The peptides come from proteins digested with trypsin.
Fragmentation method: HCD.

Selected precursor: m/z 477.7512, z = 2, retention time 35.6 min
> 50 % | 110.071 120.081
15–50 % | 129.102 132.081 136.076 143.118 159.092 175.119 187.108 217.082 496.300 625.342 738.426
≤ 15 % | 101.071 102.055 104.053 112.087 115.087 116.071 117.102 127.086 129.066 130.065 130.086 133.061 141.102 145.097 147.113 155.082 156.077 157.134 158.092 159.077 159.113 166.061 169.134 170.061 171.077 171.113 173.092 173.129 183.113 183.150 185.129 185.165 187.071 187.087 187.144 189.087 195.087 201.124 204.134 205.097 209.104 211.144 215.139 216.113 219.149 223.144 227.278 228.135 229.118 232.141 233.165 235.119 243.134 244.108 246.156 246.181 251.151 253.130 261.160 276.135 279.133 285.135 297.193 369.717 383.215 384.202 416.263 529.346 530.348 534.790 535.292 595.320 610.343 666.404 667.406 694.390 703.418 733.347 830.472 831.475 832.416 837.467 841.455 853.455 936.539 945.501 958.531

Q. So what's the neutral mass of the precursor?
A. 953.488 Da, where the mass equals 2 times (m/z − 1.00728).

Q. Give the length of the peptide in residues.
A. The peptide is 8 residues long.

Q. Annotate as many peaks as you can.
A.
175.119  y1 +R
246.156  y2 +A
383.215  y3 +H
496.300  y4 +I
625.342  y5 +E
738.426  y6 +I
369.717  y6(2+)
853.455  y7 +D
217.082  b2 +TD
158.092  y1-17
189.087  a2
102.055  E immonium
110.071  H immonium
112.087  R-17 immonium

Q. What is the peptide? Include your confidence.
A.
1. TDIEIHAR (0.90)

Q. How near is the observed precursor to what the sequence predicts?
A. Theoretical m/z = 477.7538, thus error = -5.4 ppm.

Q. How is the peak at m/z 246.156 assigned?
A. m/z 246.156 represents y2, namely the last 2 residues (AR), charge 1+.

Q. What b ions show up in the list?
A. b2.

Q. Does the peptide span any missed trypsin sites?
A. None.